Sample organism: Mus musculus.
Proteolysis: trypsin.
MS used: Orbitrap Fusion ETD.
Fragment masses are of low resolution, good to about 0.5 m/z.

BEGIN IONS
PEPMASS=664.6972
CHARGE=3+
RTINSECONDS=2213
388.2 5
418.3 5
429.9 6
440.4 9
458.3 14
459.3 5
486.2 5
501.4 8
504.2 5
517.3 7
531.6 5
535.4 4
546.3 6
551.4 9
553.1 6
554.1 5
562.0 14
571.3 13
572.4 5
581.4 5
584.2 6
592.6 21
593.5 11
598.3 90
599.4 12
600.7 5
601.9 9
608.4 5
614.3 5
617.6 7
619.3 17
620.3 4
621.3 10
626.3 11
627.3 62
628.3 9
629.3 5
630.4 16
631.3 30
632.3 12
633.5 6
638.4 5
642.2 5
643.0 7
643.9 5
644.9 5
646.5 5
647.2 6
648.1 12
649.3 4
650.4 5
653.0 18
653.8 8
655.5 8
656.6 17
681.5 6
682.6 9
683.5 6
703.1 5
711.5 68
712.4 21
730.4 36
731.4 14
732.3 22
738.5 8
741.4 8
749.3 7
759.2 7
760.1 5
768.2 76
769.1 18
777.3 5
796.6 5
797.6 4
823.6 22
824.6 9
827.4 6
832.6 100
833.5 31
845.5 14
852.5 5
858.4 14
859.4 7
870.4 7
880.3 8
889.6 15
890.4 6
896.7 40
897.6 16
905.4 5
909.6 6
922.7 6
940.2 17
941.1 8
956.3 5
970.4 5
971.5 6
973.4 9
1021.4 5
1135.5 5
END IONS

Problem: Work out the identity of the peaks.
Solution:
832.6,y14++
598.3,y15+++
768.2,y13++
711.5,y12++
627.3,y16+++
896.7,y15++
730.4,y6
631.3,y5
940.2,y16++
845.5,b15++
562.0,y9++
858.4,y7
731.4,y6 isotope
458.3,b4
571.3,b5
632.3,y5 isotope
626.3,y10++
741.4,b7
517.3,y4
870.4,b8
859.4,y7 isotope
971.5,b9
418.3,y3
459.3,b4 isotope
1021.4,y8
572.4,b5 isotope

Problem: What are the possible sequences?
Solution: LSKELGIETYKVNVNER
Certainty: 99%

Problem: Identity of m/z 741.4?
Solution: The peak at m/z 741.4 belongs to b7, i.e. the first 7 residues (LSKELGI), charge 1+.

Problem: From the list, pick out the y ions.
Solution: y3, y4, y5, y6, y7, y8, y9, y10, y12, y13, y14, y15 and y16.